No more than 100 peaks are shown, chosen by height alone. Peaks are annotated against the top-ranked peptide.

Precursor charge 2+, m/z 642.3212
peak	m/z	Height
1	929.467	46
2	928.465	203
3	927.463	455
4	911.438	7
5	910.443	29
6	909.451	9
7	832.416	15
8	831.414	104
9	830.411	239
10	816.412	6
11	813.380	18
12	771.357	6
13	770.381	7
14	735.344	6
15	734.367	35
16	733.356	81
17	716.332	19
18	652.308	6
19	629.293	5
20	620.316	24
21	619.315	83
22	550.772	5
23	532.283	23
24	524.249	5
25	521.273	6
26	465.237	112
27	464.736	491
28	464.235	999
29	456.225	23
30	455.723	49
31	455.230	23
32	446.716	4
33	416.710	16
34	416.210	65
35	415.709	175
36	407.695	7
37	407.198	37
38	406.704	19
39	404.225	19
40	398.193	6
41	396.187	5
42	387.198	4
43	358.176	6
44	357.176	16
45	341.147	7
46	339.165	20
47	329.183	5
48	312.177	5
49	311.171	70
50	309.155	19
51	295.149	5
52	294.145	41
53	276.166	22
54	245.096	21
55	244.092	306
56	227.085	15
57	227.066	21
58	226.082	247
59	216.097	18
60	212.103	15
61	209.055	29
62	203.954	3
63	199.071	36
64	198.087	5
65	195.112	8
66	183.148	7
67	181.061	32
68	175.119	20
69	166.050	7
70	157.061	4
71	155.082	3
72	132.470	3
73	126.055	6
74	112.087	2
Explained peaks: y1+ +R (175.119) | y2+ +T (276.166) | y3+ +Q (404.225) | y4+ +Q (532.283) | y5+ +S (619.315) | y6+ +N (733.356) | y7+ +P (830.411) | y7++ (415.709) | y8+ +P (927.463) | y8++ (464.235) | b2+ +EN (244.092) | b3+ +I (357.176) | y3-NH3+ (387.198) | y6-NH3+ (716.332) | y7-NH3+ (813.380) | y7-H2O++ (406.704) | y7-NH3++ (407.198) | y8-H2O+ (909.451) | y8-NH3+ (910.443) | y8-H2O++ (455.230) | y8-NH3++ (455.723) | b2-H2O+ (226.082) | b2-NH3+ (227.066) | b3-H2O+ (339.165) | a2+ (216.097) | a3+ (329.183) | PP internal (195.112) | PN internal (212.103) | PPN internal (309.155) | PPNS internal (396.187) | PPNSQ internal (524.249) | PPNSQQ internal (652.308) | R-NH3 immonium (112.087) | b2-H2O+ iso1 (227.085) | b2+ iso1 (245.096) | b3+ iso1 (358.176) | y7++ iso1 (416.210) | y7++ iso2 (416.710) | y8-NH3++ iso1 (456.225) | y8++ iso1 (464.736) | y8++ iso2 (465.237) | y5+ iso1 (620.316) | y7+ iso1 (831.414) | y7+ iso2 (832.416) | y8+ iso1 (928.465) | y8+ iso2 (929.467)
Top candidate: ENIPPNSQQTR
P(correct): 0.99
Molecular formula: C52H86N18O20; Matched intensity: 92%; Bonds covered: 9 of 10; Source protein: Centrosome and spindle pole-associated protein 1 (CSPP1, Q1MSJ5); Observed mass: 1282.628 Da

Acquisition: Sample species: Homo sapiens. Protein cleavage by trypsin. The method of fragmentation was HCD.